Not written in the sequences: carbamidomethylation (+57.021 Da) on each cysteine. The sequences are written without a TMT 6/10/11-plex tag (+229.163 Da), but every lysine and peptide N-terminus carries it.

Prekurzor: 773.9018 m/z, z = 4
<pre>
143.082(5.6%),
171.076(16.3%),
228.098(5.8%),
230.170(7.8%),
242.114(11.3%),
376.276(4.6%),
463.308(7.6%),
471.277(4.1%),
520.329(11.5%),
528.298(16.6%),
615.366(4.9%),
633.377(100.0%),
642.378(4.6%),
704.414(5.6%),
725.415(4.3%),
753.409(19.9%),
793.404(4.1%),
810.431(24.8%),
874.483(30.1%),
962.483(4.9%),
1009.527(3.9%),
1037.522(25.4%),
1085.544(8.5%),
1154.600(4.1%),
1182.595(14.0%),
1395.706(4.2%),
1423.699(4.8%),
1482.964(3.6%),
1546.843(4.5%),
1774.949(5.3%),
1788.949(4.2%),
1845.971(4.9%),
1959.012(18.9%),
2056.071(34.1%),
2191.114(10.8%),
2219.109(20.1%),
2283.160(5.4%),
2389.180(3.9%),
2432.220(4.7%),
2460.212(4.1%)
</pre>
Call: GPSGPQGP[+15.9949]GGPP[+15.9949]GP[+15.9949]KGNSGEP[+15.9949]GAP[+15.9949]GSK
Posterior probability: 0.60
Also possible: GPSGPQGP[+15.9949]GGP[+15.9949]P[+15.9949]GPKGNSGEP[+15.9949]GAP[+15.9949]GSK (0.10)
Same sequence; the site is what is uncertain.
Annotated peaks for the leading candidate:
<pre>
143.082(5.6%) int. GP[+15.9949]-CO,
171.076(16.3%) int. GP[+15.9949],
228.098(5.8%) int. GP[+15.9949]G,
230.170(7.8%) whole tag,
242.114(11.3%) int. PSG,
376.276(4.6%) y_1,
463.308(7.6%) y_2,
471.277(4.1%) b_3,
520.329(11.5%) y_3,
528.298(16.6%) b_4,
615.366(4.9%) y_4-H2O,
633.377(100.0%) y_4,
642.378(4.6%) int. P[+15.9949]KGN,
704.414(5.6%) y_5,
725.415(4.3%) a_6,
753.409(19.9%) b_6,
793.404(4.1%) b_7-NH3,
810.431(24.8%) b_7,
874.483(30.1%) y_7,
962.483(4.9%) b_9-H2O,
1009.527(3.9%) a_10,
1037.522(25.4%) b_10,
1085.544(8.5%) ?,
1154.600(4.1%) ?,
1182.595(14.0%) ?,
1395.706(4.2%) ?,
1423.699(4.8%) ?,
1482.964(3.6%) ?,
1546.843(4.5%) ?,
1774.949(5.3%) b_15,
1788.949(4.2%) y_14,
1845.971(4.9%) y_15,
1959.012(18.9%) y_16,
2056.071(34.1%) y_17,
2191.114(10.8%) a_20,
2219.109(20.1%) b_20,
2283.160(5.4%) y_20,
2389.180(3.9%) b_22,
2432.220(4.7%) a_23,
2460.212(4.1%) b_23
</pre>

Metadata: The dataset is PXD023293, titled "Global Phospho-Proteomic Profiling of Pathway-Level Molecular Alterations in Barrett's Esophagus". Sample origin: Homo sapiens. The sample: material: esophageal biopsy; multiplexed: Barrett's esophagus, paired adjacent normal and non-Barrett's control biopsies. Proteolysis: trypsin. Acquisition was done on Q Exactive HF-X. Processing: isotope clusters collapsed and converted to charge 1; other peaks left as measured.